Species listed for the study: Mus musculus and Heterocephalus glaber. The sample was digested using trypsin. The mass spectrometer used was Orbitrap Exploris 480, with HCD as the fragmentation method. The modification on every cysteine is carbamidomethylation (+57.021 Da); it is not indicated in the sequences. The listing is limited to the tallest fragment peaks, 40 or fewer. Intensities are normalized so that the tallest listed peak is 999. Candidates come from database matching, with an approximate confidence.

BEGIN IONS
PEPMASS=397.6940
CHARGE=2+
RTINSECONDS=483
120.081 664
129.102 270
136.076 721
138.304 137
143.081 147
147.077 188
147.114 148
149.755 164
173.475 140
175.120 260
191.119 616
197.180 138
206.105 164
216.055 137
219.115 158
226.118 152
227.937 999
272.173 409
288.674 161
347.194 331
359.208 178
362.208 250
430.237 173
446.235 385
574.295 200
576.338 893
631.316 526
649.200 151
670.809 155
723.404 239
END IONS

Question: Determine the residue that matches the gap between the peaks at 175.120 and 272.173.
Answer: Delta = 97.053; match: proline (P) (residue mass 97.053).

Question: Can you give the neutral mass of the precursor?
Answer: Take the m/z, subtract 1.00728, multiply what remains by 2, and you get 793.373 Da.

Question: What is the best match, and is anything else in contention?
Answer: YGQSSPR, 99%

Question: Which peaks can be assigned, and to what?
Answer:
* 136.076 = Imm-Y
* 175.120 = y1
* 272.173 = y2
* 359.208 = y3
* 446.235 = y4
* 574.295 = y5
* 631.316 = y6

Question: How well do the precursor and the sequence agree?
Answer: m/z calculated: 397.6932. Resulting error: +2.0 ppm.

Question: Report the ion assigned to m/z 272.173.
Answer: The signal at m/z 272.173 corresponds to y2, namely the last 2 residues (PR), charge 1+.